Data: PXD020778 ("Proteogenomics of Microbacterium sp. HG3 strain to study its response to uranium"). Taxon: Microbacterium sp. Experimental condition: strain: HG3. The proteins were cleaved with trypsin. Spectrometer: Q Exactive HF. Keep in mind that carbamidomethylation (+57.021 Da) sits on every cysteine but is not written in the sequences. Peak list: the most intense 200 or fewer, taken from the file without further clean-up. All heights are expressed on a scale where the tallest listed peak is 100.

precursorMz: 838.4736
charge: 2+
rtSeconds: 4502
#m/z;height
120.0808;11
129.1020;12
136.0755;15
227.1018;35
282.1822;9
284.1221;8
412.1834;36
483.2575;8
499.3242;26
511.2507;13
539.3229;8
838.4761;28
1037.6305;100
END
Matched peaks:
129.1020 → y1-H2O
227.1018 → int(PE)
282.1822 → int(LPA)
284.1221 → int(PEG)
412.1834 → b5
499.3242 → y5
511.2507 → int(PEGQV)
539.3229 → int(PTINL)
838.4761 → parent 2+
1037.6305 → y10
ID: GAPEGQVPTINLPAIAK (0.60)